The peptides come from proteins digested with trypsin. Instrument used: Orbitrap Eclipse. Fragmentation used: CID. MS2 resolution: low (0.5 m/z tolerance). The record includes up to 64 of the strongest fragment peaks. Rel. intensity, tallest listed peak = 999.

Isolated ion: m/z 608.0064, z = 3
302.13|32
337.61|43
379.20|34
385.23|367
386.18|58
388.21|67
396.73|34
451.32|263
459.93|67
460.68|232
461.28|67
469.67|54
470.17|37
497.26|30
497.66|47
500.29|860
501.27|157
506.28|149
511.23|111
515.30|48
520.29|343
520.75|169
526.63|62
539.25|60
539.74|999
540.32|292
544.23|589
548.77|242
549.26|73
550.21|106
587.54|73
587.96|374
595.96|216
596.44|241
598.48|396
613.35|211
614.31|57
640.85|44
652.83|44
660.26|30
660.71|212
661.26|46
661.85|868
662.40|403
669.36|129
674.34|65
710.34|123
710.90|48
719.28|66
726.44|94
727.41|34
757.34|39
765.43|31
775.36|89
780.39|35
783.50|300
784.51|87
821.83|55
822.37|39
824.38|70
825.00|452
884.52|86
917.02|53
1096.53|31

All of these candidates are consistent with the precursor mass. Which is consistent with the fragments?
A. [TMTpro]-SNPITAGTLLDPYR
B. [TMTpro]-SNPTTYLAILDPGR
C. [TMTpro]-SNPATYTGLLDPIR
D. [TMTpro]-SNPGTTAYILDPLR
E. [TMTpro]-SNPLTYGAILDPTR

It is C, [TMTpro]-SNPATYTGLLDPIR. Per candidate, the matched b and y ions number 2 for A, 1 for B, 10 for C, 7 for D and 1 for E.

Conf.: 99%
Annotation: 385.23: y3, 386.18: y3 isotope, 500.29: y4, 501.27: y4 isotope, 506.28: b2, 511.23: b7-H2O++, 520.29: b7++, 539.74: b8-H2O++, 548.77: b8++, 596.44: b9-H2O++, 613.35: y5, 614.31: y5 isotope, 652.83: b10-H2O++, 661.85: b10++, 674.34: b4, 710.34: b11-H2O++, 726.44: y6, 727.41: y6 isotope, 757.34: b5-H2O, 765.43: y7-H2O, 775.36: b5, 783.50: y7, 784.51: y7 isotope, 884.52: y8, 1096.53: b8